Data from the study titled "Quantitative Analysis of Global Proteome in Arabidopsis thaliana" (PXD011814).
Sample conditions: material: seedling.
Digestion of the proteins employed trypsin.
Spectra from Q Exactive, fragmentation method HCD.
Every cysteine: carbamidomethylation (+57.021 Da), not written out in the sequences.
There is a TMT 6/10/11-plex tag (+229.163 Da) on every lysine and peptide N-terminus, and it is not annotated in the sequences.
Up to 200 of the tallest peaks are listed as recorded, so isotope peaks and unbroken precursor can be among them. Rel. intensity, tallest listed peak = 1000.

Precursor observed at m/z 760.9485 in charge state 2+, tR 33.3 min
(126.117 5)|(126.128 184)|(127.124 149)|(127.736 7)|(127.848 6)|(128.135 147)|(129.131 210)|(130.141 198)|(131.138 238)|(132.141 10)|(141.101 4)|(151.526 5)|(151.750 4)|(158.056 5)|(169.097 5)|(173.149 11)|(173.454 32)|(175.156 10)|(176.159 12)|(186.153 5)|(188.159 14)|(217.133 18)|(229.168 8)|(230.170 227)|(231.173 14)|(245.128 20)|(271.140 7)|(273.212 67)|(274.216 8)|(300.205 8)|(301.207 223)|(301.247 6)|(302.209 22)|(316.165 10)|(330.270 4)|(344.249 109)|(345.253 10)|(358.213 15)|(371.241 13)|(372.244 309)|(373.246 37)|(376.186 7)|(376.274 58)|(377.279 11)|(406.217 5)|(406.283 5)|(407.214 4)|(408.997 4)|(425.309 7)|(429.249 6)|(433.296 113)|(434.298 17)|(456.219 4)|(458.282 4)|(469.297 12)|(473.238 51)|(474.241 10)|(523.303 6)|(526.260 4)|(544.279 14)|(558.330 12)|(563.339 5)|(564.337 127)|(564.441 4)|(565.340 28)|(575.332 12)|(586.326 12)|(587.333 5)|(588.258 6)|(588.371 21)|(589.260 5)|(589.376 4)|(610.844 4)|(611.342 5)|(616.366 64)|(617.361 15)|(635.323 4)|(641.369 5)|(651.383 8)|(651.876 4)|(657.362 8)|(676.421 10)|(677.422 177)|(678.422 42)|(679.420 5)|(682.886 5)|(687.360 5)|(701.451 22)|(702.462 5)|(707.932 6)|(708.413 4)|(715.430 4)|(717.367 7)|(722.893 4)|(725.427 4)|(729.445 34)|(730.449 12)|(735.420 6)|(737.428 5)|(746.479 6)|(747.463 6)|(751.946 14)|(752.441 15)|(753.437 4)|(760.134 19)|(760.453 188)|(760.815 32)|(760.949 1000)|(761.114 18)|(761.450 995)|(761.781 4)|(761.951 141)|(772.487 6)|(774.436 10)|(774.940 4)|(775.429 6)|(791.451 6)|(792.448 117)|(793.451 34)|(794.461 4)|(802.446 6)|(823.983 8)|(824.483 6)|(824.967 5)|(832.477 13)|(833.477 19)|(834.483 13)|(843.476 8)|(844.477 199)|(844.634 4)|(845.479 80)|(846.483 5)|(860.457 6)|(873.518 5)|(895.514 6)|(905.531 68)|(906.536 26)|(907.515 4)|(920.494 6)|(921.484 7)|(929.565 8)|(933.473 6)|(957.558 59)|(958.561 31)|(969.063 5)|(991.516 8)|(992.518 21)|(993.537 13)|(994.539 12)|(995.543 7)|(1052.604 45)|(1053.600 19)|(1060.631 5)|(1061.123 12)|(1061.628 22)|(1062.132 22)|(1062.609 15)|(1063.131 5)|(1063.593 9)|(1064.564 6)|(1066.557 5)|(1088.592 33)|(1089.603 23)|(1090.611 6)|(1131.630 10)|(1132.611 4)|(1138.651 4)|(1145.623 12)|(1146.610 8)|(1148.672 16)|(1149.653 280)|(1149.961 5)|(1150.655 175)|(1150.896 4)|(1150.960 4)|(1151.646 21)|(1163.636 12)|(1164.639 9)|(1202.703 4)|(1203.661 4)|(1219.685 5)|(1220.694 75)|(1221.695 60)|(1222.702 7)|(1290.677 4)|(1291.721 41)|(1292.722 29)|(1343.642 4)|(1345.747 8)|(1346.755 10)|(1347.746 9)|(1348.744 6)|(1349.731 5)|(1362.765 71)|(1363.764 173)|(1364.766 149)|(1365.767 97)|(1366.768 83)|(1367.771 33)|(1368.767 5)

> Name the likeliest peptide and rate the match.
* AAPFLDIMGK (prob. 99%)

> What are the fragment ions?
126.12: tag reporter, 126.13: tag reporter, 127.12: tag reporter, 128.14: tag reporter, 129.13: tag reporter, 130.14: tag reporter, 131.14: tag reporter, 132.14: tag reporter isotope, 141.10: int(AP-CO), 169.10: int(AP), 217.13: int(PF-CO), 230.17: intact tag, 231.17: intact tag isotope, 245.13: int(PF), 273.21: a(1), 274.22: a(1) isotope, 301.21: b(1), 302.21: b(1) isotope, 316.17: int(APF), 344.25: a(2), 345.25: a(2) isotope, 358.21: int(PFL), 372.24: b(2), 373.25: b(2) isotope, 376.19: int(FLD), 376.27: y(1), 377.28: y(1) isotope, 429.25: int(APFL), 433.30: y(2), 434.30: y(2) isotope, 469.30: b(3), 473.24: int(PFLD), 474.24: int(PFLD) isotope, 564.34: y(3), 565.34: y(3) isotope, 575.33: y(8) 2+, 586.33: int(PFLDI), 587.33: int(PFLDI) isotope, 588.37: a(4), 589.38: a(4) isotope, 610.84: y(9) 2+, 611.34: y(9) 2+ isotope, 616.37: b(4), 677.42: y(4), 678.42: y(4) isotope, 679.42: y(4) 2nd isotope, 701.45: a(5), 717.37: int(PFLDIM), 729.45: b(5), 730.45: b(5) isotope, 751.95: precursor-H2O 2+, 752.44: precursor-NH3 2+, 760.95: precursor 2+, 761.45: precursor 2+ isotope, 761.95: precursor 2+ 2nd isotope, 774.44: y(5)-H2O, 792.45: y(5), 793.45: y(5) isotope, 794.46: y(5) 2nd isotope, 844.48: b(6), 845.48: b(6) isotope, 846.48: b(6) 2nd isotope, 905.53: y(6), 906.54: y(6) isotope, 929.57: a(7), 957.56: b(7), 958.56: b(7) isotope, 1052.60: y(7), 1053.60: y(7) isotope, 1088.59: b(8), 1089.60: b(8) isotope, 1090.61: b(8) 2nd isotope, 1145.62: b(9), 1149.65: y(8), 1150.66: y(8) isotope, 1203.66: y(9)-NH3, 1220.69: y(9), 1221.70: y(9) isotope, 1222.70: y(9) 2nd isotope

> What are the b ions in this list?
b1, b2, b3, b4, b5, b6, b7, b8 and b9.

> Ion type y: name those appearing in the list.
y1, y2, y3, y4, y5, y6, y7, y8 and y9.